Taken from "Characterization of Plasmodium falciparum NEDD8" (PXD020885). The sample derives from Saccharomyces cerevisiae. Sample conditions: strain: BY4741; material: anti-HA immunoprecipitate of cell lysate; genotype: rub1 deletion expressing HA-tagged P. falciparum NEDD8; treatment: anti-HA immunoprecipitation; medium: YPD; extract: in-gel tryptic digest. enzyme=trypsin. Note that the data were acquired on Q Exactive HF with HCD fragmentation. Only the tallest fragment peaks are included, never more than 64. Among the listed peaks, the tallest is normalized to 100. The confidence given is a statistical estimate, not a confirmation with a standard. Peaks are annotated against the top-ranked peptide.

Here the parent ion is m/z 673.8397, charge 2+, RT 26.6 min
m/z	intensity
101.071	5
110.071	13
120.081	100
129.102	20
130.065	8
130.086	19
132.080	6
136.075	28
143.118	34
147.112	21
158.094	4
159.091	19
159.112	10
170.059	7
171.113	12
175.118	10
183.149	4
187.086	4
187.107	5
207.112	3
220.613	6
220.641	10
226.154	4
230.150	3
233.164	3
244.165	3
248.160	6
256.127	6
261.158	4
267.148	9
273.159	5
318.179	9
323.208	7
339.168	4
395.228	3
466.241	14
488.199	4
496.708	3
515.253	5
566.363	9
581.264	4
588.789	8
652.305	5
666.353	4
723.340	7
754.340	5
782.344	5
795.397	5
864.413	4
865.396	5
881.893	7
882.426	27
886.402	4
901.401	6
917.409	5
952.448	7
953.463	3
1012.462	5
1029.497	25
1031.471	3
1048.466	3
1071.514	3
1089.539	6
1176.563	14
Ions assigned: y1 (147.11) | y2 (248.16) | y3 (395.23) | y5 (666.35) | y6 (795.40) | y7 (882.43) | y8 (1029.50) | y8^2+ (515.25) | y9 (1176.56) | y9^2+ (588.79) | b2 (171.11) | b3 (318.18) | b8 (952.45) | y1-H2O (129.10) | y1-NH3 (130.09) | y2-H2O (230.15) | y7-H2O (864.41) | y7-NH3 (865.40) | y8-NH3 (1012.46) | a2 (143.12) | int LF-CO (233.16) | int LF (261.16) | imm(F) (120.08)
Best hit: GLFFSERDFTK (confidence 0.99)
Modifications: none | Chemical formula: C63H91N15O18 | Theoretical neutral mass: 1345.6667 Da | Error: -1.3 ppm | Share of listed intensity explained: 56% | Backbone bonds with an ion: 8 of 10 | Protein's organism: Saccharomyces cerevisiae | Neutral mass: 1345.665 Da